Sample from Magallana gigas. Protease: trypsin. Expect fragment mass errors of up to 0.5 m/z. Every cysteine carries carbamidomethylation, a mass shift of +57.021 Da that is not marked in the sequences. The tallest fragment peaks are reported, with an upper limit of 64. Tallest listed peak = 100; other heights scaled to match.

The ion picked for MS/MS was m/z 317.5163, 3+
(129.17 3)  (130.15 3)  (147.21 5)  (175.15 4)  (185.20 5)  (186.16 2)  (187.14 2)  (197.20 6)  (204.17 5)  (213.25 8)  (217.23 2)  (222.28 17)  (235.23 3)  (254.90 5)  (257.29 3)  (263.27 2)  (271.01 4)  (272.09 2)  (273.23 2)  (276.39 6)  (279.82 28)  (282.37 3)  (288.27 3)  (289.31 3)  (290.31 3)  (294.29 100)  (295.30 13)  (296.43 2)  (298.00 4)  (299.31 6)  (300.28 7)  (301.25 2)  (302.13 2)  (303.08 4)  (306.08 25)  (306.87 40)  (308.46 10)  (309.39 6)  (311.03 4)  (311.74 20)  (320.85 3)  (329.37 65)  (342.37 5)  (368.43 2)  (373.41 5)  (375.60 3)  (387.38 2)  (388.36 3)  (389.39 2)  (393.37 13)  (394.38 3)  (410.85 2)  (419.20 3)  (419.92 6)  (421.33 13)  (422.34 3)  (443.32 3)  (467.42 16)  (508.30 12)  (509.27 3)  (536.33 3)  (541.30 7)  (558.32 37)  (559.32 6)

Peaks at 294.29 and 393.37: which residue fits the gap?
Difference 99.08, in line with valine (V) (residue mass 99.07).

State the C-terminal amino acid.
Lysine [K].

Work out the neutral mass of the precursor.
Applying (m/z − 1.00728) × 3 yields 949.527 Da.

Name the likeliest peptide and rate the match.
KSINDVFK (very high)

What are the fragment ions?
147.21 [y1]; 222.28 [b4(2+)]; 279.82 [b5(2+)]; 294.29 [y2]; 329.37 [b6(2+) or b3]; 393.37 [y3]; 394.38 [y3 13C]; 443.32 [b4]; 508.30 [y4]; 509.27 [y4 13C]; 558.32 [b5]; 559.32 [b5 13C]

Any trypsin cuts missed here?
n = 1; after K1.

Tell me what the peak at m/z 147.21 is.
m/z 147.21 is y1: the last residue (K), charge 1+.